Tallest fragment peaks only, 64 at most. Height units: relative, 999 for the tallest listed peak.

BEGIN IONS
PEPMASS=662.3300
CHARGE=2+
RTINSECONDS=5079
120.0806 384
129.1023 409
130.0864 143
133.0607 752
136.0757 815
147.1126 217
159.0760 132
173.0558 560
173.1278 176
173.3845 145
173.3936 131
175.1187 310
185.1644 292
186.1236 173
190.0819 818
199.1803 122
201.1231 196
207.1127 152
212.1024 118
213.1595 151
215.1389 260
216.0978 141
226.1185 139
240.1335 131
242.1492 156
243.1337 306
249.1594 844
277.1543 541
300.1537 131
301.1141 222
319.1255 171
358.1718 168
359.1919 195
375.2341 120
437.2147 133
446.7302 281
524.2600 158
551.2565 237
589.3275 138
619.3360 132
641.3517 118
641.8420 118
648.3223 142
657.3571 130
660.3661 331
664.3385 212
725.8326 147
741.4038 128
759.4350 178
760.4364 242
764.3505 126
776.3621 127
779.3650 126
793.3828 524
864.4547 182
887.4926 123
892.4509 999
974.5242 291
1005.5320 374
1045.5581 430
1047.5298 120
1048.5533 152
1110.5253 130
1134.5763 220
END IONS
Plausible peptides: {"LGEHNIEVLEGN": "almost certain"}
Precursor error: -0.9 ppm
Bonds covered: 9 of 11
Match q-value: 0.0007
Residues the ladder does not order: L1-E3
Annotated peaks:
133.0607,y1
173.0558,y2-NH3
190.0819,y2
300.1537,b3
301.1141,y3-H2O
319.1255,y3
437.2147,b4
446.7302,b8²⁺
551.2565,b5
664.3385,b6
776.3621,b7-NH3
793.3828,b7
864.4547,a8
892.4509,b8
1005.5320,b9
1134.5763,b10

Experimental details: Label-free metaproteomics of stool microbes from healthy volunteers and ulcerative colitis patients, run in parallel with 16S rRNA sequencing, to find proteins differing between the groups. A subset of samples was also enriched with a biotinylated fluorophosphonate probe to profile active serine hydrolases. Experimental condition: organism: human gut microbiota; material: fecal microbes (stool). The proteins were cleaved with trypsin. Run on Orbitrap Fusion, fragmented with HCD.